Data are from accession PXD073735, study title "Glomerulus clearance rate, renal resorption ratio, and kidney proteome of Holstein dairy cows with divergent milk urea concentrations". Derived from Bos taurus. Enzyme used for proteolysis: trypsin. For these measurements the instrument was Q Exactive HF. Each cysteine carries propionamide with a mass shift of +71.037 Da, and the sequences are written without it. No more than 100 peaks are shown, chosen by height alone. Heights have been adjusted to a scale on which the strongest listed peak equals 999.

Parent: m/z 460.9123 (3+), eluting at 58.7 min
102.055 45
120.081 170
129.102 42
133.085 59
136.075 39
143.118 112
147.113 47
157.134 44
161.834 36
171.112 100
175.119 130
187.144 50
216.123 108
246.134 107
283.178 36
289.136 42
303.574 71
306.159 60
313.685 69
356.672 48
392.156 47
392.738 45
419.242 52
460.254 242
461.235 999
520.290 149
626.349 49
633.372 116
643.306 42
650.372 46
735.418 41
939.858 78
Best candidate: VALDM[Oxidation]TTLTIMR 99%
Modified residues: oxidation on M5 | Chemical formula: C58H105N15O19S2 | Precursor error: -0.1 ppm | Backbone bonds with an ion: 6 of 11 | Protein match: 26S proteasome regulatory subunit 10B (PSMC6, Q2KIW6) | Position in protein: 98-109 | Protein's organism: Bos taurus | Neutral mass: 1379.715 Da
Peak assignments: 143.118 (a2); 171.112 (b2); 175.119 (y1); 289.136 (y2-NH3); 306.159 (y2); 419.242 (y3); 520.290 (y4); 633.372 (y5)